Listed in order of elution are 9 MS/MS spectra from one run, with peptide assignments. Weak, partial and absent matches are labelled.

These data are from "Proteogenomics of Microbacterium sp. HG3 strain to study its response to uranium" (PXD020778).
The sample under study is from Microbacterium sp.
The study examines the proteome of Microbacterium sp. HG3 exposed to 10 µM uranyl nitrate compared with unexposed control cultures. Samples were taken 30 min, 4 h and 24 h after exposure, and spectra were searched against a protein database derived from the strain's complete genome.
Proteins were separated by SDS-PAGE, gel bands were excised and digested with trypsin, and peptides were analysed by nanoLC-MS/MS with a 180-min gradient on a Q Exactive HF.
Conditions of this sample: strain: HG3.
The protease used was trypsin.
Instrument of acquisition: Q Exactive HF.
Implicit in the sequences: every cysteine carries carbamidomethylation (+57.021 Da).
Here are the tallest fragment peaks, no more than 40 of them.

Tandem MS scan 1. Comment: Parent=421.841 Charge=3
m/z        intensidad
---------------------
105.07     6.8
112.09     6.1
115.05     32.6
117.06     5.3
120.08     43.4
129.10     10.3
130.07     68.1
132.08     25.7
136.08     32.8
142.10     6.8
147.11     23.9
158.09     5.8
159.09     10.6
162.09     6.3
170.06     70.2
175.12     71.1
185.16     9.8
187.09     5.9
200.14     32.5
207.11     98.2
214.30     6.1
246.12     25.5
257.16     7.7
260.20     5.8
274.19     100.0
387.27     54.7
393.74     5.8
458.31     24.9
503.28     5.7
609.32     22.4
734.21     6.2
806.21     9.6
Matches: unknown

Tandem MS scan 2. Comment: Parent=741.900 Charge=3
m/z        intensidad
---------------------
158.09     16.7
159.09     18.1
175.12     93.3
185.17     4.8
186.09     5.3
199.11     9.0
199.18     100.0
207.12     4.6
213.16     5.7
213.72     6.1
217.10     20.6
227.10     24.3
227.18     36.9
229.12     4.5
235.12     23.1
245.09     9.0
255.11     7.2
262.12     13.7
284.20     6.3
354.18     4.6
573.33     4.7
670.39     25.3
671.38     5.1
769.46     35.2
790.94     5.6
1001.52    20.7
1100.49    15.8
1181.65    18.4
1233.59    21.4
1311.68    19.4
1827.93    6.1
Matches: not identified

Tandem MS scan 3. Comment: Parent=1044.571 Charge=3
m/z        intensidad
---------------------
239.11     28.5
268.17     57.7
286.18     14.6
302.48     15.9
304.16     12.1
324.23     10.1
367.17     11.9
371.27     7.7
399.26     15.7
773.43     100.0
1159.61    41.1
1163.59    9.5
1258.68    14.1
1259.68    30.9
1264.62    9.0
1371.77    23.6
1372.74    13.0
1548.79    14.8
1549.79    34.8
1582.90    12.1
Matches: no confident match

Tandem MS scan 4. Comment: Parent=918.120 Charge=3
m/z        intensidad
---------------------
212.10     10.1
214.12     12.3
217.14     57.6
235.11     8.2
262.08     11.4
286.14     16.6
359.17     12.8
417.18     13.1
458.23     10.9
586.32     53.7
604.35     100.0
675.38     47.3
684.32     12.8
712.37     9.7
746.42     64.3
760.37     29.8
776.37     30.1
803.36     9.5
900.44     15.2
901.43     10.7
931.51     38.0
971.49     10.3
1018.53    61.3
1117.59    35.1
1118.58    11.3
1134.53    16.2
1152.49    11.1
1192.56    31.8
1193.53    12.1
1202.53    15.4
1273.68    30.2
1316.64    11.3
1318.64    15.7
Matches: unidentified

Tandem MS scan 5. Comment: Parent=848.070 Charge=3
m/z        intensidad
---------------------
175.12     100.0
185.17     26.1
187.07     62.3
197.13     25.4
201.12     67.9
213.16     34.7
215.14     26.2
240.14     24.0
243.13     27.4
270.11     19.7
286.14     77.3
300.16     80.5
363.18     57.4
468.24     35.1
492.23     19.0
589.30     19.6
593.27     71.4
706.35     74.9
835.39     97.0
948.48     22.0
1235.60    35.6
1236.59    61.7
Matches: no confident match
A peptide near this m/z would explain some peaks: EGVVTVEESQTFGTELELTEGMR/3 at m/z 847.74, with 175.12 -> y1, 187.07 -> b2, 286.14 -> b3, 363.18 -> y3, 492.23 -> y4, 593.27 -> y5, 706.35 -> y6, 835.39 -> y7, 948.48 -> y8

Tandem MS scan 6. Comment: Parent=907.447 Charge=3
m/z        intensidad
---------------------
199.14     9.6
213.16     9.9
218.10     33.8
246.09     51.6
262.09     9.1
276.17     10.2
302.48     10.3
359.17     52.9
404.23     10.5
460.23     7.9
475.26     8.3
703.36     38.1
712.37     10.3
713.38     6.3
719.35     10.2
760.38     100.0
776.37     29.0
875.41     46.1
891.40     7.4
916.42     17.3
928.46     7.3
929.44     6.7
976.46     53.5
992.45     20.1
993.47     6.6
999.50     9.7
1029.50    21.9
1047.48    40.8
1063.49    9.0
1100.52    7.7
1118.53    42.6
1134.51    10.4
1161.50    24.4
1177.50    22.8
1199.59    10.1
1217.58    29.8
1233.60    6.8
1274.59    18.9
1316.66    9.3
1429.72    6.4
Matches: unidentified
A peptide near this m/z would explain some peaks: NMITGAAQM[Oxidation]DGAILVVAATDGPMAQTR/3 at m/z 907.11, with 246.09 -> b2, 276.17 -> y2, 359.17 -> b3, 404.23 -> y3, 460.23 -> b4, 475.26 -> y4, 703.36 -> y6, 760.38 -> y7, 875.41 -> y8, 976.46 -> y9, 1118.53 -> y11, 1177.50 -> b12, 1316.66 -> y13

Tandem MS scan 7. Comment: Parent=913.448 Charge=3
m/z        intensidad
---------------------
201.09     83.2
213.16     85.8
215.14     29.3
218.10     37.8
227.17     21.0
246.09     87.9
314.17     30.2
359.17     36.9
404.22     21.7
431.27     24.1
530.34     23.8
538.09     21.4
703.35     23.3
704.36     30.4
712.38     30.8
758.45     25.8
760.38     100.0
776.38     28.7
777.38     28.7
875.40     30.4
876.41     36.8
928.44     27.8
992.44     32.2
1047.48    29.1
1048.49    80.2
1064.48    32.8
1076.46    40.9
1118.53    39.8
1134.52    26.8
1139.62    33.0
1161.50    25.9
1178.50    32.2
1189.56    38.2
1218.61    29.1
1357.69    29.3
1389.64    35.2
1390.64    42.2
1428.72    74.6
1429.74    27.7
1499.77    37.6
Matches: unknown

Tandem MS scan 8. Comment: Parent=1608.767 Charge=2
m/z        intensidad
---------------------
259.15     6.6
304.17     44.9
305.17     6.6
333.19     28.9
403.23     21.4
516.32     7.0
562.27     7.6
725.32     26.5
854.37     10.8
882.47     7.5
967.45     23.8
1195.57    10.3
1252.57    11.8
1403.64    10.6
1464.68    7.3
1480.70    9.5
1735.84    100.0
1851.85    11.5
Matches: no reliable match
A peptide near this m/z would explain some peaks: GFVVLDSYNQELDPKEWLDIEYNDWK/2 at m/z 1608.26, with 304.17 -> b3, 333.19 -> y2, 403.23 -> b4, 516.32 -> b5, 562.27 -> y4, 725.32 -> y5, 854.37 -> y6, 967.45 -> y7, 1195.57 -> y9, 1480.70 -> b13, 1735.84 -> y13

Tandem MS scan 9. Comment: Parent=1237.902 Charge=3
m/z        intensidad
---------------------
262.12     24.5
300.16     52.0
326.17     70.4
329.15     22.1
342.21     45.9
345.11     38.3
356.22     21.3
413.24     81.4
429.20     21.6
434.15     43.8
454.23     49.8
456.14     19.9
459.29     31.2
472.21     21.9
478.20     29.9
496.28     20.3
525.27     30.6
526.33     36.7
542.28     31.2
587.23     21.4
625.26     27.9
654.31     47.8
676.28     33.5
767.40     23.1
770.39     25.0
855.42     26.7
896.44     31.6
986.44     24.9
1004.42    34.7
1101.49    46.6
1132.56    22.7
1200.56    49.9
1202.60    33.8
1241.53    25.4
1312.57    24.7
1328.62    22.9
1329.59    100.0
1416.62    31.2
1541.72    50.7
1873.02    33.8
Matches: none found